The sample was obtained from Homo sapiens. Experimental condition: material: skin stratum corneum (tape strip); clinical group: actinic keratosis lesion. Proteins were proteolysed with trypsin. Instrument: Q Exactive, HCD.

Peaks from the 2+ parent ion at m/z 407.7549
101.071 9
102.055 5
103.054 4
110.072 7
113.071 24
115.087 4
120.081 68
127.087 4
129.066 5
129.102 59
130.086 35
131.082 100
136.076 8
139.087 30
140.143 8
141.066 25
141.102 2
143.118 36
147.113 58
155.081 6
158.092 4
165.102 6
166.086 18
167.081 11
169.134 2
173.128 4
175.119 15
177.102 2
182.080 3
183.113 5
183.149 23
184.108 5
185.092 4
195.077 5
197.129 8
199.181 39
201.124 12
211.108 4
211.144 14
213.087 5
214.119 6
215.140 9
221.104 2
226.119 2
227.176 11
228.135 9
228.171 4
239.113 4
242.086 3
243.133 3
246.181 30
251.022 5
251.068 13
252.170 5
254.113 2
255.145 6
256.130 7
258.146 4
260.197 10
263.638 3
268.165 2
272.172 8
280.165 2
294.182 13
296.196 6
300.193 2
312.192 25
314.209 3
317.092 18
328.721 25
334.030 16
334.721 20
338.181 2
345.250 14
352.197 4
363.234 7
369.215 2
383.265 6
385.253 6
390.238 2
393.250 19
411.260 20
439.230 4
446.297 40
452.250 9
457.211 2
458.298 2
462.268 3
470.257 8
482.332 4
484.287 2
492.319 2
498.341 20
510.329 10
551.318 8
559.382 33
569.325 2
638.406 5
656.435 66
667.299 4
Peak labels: 147.11 is y1 +K; 246.18 is y2 +V; 345.25 is y3 +V; 446.30 is y4 +T; 559.38 is y5 +I; 656.44 is y6 +P; 328.72 is y6 2+; 256.13 is b2 +[Carbamidomethyl]-TP; 369.22 is b3 +I; 470.26 is b4 +T; 569.33 is b5 +V; 129.10 is y1-H2O; 130.09 is y1-NH3; 228.17 is y2-H2O; 215.14 is y4-NH3 2+; 452.25 is b4-H2O; 551.32 is b5-H2O; 131.08 is a1; 228.14 is a2; 294.18 is internal-PIT-H2O; 296.20 is internal-ITV-H2O; 300.19 is internal-TVV; 312.19 is internal-PIT; 314.21 is internal-ITV; 411.26 is internal-PITV; 510.33 is internal-PITVV
Match: [Carbamidomethyl]-TPITVVK
Certainty: very likely, 90%
Formula: C37H67N9O11 | Calculated monoisotopic mass: 813.4960 Da | Explained intensity: 47% | Backbone bonds with an ion: 6 of 6 | Residues whose order the peaks leave open: none